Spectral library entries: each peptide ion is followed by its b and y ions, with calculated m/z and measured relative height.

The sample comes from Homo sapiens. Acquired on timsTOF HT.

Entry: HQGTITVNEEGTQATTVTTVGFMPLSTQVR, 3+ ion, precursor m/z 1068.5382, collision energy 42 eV
274.187/1.00 (y2)
537.278/0.51 (b5)
638.326/0.38 (b6)
668.358/0.46 (y12(2+))
733.847/0.62 (b14(2+))
737.394/0.29 (b7)
784.371/0.64 (b15(2+))
800.462/0.59 (y7)
931.503/0.56 (y8)
934.953/0.73 (b18(2+))
980.480/0.57 (b9)
985.477/0.40 (b19(2+))
1019.536/0.52 (y19(2+))
1035.011/0.79 (b20(2+))
1063.522/0.39 (b21(2+))
1078.571/0.45 (y9)
1109.522/0.46 (b10)
1135.593/0.43 (y10)
1234.110/0.80 (y23(2+))
1335.709/0.55 (y12)
1436.757/0.56 (y13)

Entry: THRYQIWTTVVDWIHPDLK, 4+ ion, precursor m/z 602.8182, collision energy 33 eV
260.197/0.46 (y2)
343.672/0.42 (b5(2+))
395.215/0.25 (b3)
400.214/0.22 (b6(2+))
472.277/0.30 (y4)
493.254/0.43 (b7(2+))
512.267/0.47 (y8(2+))
543.778/0.60 (b8(2+))
558.278/0.30 (b4)
561.801/0.61 (y9(2+))
594.301/0.24 (b9(2+))
609.336/0.83 (y5)
661.859/0.68 (y11(2+))
686.337/1.00 (b5)
693.370/0.46 (b11(2+))
712.383/0.32 (y12(2+))
722.420/0.32 (y6)
750.883/0.54 (b12(2+))
799.421/0.50 (b6)
908.499/0.28 (y7)
985.500/0.19 (b7)
1023.526/0.18 (y8)
1187.596/0.39 (b9)

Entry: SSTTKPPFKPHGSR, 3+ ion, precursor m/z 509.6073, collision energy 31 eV
319.172/0.78 (y3)
456.231/0.57 (y4)
463.254/1.00 (y8(2+))
511.780/0.57 (y9(2+))
553.284/0.72 (y5)
676.875/0.91 (y12(2+))
925.500/0.40 (y8)
1022.553/0.36 (y9)